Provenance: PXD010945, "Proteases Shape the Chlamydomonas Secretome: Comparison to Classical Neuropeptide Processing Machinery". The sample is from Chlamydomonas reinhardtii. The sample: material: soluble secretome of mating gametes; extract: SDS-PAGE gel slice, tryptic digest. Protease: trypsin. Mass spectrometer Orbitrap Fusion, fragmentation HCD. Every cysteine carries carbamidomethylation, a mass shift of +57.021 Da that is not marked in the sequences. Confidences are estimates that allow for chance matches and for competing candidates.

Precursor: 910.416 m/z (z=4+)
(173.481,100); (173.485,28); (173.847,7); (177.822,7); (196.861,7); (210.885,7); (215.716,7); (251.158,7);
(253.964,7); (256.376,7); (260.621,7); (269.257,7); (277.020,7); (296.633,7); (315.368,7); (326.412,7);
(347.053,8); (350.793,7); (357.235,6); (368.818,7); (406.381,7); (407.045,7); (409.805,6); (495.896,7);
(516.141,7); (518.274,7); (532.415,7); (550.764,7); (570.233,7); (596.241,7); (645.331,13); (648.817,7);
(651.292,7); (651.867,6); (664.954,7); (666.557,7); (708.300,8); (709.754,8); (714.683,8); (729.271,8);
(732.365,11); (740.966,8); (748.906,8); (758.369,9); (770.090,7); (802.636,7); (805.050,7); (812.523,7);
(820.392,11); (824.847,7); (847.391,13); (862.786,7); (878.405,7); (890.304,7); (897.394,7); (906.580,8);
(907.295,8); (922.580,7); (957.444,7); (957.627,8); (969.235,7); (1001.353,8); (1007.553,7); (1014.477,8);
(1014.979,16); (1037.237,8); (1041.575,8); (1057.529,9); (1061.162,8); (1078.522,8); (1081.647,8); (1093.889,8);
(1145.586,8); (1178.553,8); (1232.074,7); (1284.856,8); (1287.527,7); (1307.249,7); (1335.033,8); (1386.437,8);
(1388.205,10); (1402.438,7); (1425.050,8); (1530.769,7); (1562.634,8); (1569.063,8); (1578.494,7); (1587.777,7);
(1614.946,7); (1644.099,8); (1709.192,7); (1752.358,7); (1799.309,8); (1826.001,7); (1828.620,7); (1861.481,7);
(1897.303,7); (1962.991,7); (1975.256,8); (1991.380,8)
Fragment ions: 645.33 y6+ | 732.37 y7+ | 847.39 y8+ | 820.39 b14++ | 1014.48 b17++ | 1014.98 b17++ isotope
Peptide call: VAFHTPQQQHGFNFPYQIGSADSM[Oxidation]SDSPSSAQR
Confidence: 0.60
Observed mass: 3637.635 Da